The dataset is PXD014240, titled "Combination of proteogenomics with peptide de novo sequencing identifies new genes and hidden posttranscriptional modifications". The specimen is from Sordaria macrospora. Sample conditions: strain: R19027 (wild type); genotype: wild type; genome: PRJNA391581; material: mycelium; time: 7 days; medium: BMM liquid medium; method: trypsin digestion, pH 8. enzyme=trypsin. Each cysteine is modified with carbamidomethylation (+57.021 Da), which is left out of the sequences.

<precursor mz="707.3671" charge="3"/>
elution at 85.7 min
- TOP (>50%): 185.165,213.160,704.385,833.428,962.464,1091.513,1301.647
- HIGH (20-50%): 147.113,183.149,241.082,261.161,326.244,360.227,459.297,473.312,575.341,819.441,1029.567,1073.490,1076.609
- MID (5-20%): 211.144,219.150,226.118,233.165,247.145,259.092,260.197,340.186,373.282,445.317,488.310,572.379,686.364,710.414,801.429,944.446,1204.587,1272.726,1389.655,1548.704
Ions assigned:
y1 147.113
y2 260.197
y3 373.282
y4 488.310
y5 575.341
y6 704.385
y7 833.428
y8 962.464
y9 1091.513
y10 1204.587
y11 1301.647
y13 1548.704
b2 213.160
b3 326.244
b4 473.312
b5 572.379
b7 819.441
b9 1029.567
y6-H2O 686.364
y8-H2O 944.446
y9-H2O 1073.490
b7-H2O 801.429
a2 185.165
a4 445.317
int(PI-CO) 183.149
int(PI) 211.144
int(FV-CO) 219.150
int(IF-CO) 233.165
int(EE-H2O) 241.082
int(FV) 247.145
int(EE) 259.092
int(IF) 261.161
int(PIE) 340.186
int(VIF) 360.227
int(VIFV) 459.297
Call: IVIFVCSPIEEEESDLIK
Estimated confidence: 99%
Other possibilities: nothing close
Elemental formula: C95H154N20O32S
Mass error: +1.7 ppm
Share of listed intensity explained: 93%
Bond coverage: 15 of 17
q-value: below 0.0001
Protein: VWFA domain-containing protein (SMACR_00467, A0A8S9A381)
Residues: 112-129
Taxon: Sordaria macrospora
Residues whose order the peaks leave open: I1-V2, C6-S7